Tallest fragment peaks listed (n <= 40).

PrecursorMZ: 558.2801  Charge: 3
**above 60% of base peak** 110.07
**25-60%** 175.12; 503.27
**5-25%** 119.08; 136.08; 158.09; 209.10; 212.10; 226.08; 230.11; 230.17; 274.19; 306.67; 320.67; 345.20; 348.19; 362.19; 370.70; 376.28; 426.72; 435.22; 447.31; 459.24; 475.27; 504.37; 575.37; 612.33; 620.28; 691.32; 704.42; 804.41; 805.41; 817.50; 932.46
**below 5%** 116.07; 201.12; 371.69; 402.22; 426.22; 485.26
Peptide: [+229.1629]-DGTHTQLAGC[+57.0215]EVR
Reliability: 99%
PTMs: a TMT 6/10/11-plex tag on the N-terminus and carbamidomethylation on C10; Formula: C65[13C]4H114N21[15N]O24S; Calculated monoisotopic mass: 1671.8202 Da; Error: -1.0 ppm; Cleavages seen: 10 of 12; Species: Drosophila melanogaster; Neutral mass: 1671.818 Da; Order taken from the database: G9-E11
Fragment annotation: {"110.07": "imm. H", "158.09": "y1-NH3+", "175.12": "y1+", "212.10": "internal TQ-H2O", "230.11": "internal TQ", "230.17": "whole tag", "274.19": "y2+", "320.67": "b4++", "345.20": "b1+", "362.19": "b5-H2O++", "402.22": "b2+", "426.22": "b6-H2O++", "426.72": "b6-H2O++ M+1", "435.22": "b6++", "475.27": "a3+", "485.26": "b3-H2O+", "503.27": "b3+", "620.28": "y5+", "691.32": "y6+", "804.41": "y7+", "932.46": "y8+"}

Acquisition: In terms of species, the sample is from Drosophila melanogaster. Recorded for this sample: extract: iPOND streptavidin pull-down of EdU-labelled nascent chromatin; multiplexed conditions: EdU pulse and thymidine chase replicates. Digest: trypsin. The technique used to fragment the peptides was HCD.